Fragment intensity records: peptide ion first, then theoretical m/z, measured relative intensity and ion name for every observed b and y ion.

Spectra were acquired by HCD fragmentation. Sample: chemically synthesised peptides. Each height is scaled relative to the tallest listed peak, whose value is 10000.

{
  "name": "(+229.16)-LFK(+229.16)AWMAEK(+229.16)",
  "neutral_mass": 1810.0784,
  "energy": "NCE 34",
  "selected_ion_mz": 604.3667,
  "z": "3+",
  "mass": [343.254, 376.276, 424.294, 459.812, 490.323, 505.318, 552.852, 576.355, 618.372, 653.891, 661.389, 707.396, 718.412, 734.923, 893.475, 964.512],
  "height": [4199, 5898, 4099, 6401, 1400, 3601, 10000, 7300, 5601, 2300, 1300, 5498, 2600, 4500, 1700, 1700],
  "ion": ["b1", "y1", "b3^2+", "b4^2+", "b2", "y2", "b5^2+", "y3", "b6^2+", "b7^2+", "y7^2+", "y4", "b8^2+", "y8^2+", "y5", "y6"]
}

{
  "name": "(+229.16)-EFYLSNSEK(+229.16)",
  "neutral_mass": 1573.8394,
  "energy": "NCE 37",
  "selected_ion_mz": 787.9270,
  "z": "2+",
  "mass": [359.213, 376.276, 505.318, 506.281, 592.350, 669.345, 706.393, 782.429, 793.425, 869.461, 906.509, 983.504, 1069.573, 1199.578, 1216.641],
  "height": [10000, 8101, 1801, 7300, 2900, 6802, 2300, 4299, 5298, 2000, 2900, 1700, 2100, 1100, 2300],
  "ion": ["b1", "y1", "y2", "b2", "y3", "b3", "y4", "b4", "y5", "b5", "y6", "b6", "y7", "b8", "y8"]
}

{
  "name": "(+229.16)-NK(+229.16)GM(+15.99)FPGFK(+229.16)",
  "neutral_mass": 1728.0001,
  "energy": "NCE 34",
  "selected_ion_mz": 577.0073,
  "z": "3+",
  "mass": [339.213, 344.213, 351.239, 376.276, 379.750, 412.747, 453.268, 523.344, 526.802, 575.328, 580.366, 603.839, 677.418, 693.404, 758.492, 824.487, 905.528, 1028.544, 1052.596],
  "height": [4199, 1400, 2100, 3000, 1600, 700, 4800, 1600, 5698, 200, 3799, 600, 10000, 300, 300, 1300, 200, 100, 300],
  "ion": ["y4^2+", "b1", "b2^2+", "y1", "b3^2+", "y5^2+", "b4^2+", "y2", "b5^2+", "b6^2+", "y3", "b7^2+", "y4", "y8^2+", "b3", "y5", "b4", "y7", "b5"]
}

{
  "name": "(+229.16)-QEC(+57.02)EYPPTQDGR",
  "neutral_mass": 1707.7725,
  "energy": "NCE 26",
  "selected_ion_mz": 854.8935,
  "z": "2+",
  "mass": [175.119, 232.140, 347.167, 358.229, 487.271, 647.302, 673.326, 770.379, 776.345, 933.442, 939.408, 1036.461, 1222.516, 1234.561, 1351.558, 1362.620, 1477.647],
  "height": [1100, 10000, 600, 1400, 2300, 800, 700, 5898, 3999, 2100, 9800, 800, 2100, 700, 1801, 600, 7500],
  "ion": ["y1", "y2", "y3", "b1", "b2", "b3", "y6", "y7", "b4", "y8", "b5", "b6", "y10", "b8", "y11", "b9", "b10"]
}

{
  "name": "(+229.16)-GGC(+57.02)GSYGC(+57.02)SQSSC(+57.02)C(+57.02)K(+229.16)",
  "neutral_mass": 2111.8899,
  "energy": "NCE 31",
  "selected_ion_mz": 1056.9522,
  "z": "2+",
  "mass": [287.192, 376.276, 504.244, 536.306, 561.265, 648.297, 696.337, 783.369, 811.361, 868.382, 870.401, 998.460, 1028.413, 1085.492, 1115.445, 1243.503, 1302.544, 1330.535, 1417.567, 1465.607, 1552.639, 1609.661],
  "height": [1300, 3501, 2400, 2500, 1600, 3401, 2900, 5601, 3799, 1899, 4800, 2400, 5400, 5000, 2800, 3899, 10000, 2200, 2500, 5000, 2500, 3999],
  "ion": ["b1", "y1", "b3", "y2", "b4", "b5", "y3", "y4", "b6", "b7", "y5", "y6", "b8", "y7", "b9", "b10", "y9", "b11", "b12", "y10", "y11", "y12"]
}

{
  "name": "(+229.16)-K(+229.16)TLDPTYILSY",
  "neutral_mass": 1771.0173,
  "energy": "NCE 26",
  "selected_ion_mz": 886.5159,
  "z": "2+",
  "mass": [182.081, 269.113, 382.197, 557.847, 587.428, 639.379, 695.921, 752.463, 795.979, 801.560, 856.445, 916.587, 1114.687, 1277.751, 1390.835, 1503.919],
  "height": [100, 500, 200, 900, 100, 6001, 10000, 7100, 3000, 200, 500, 1899, 200, 400, 500, 100],
  "ion": ["y1", "y2", "y3", "b6^2+", "b1", "b7^2+", "b8^2+", "b9^2+", "b10^2+", "b3", "y7", "b4", "b6", "b7", "b8", "b9"]
}

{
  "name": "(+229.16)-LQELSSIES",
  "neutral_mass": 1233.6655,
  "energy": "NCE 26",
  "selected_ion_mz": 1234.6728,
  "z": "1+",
  "mass": [343.254, 471.313, 600.355, 713.440, 800.472, 887.504, 892.426, 1000.588, 1129.630],
  "height": [1200, 1700, 3999, 5698, 4700, 5601, 400, 7798, 10000],
  "ion": ["b1", "b2", "b3", "b4", "b5", "b6", "y8", "b7", "b8"]
}

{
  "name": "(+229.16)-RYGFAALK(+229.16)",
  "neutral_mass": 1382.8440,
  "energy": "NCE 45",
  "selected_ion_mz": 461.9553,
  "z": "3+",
  "mass": [193.639, 275.171, 303.682, 376.276, 377.216, 386.271, 412.734, 448.253, 489.360, 504.795, 549.335, 560.397, 606.356, 631.434, 753.424, 778.502, 824.462, 835.524, 895.499, 998.587, 1008.583],
  "height": [2200, 100, 1300, 10000, 1500, 1500, 2000, 1000, 4500, 100, 300, 2800, 800, 1100, 1600, 100, 2200, 200, 1000, 200, 200],
  "ion": ["b1^2+", "b2^2+", "b3^2+", "y1", "b4^2+", "b1", "b5^2+", "b6^2+", "y2", "b7^2+", "b2", "y3", "b3", "y4", "b4", "y5", "b5", "y6", "b6", "y7", "b7"]
}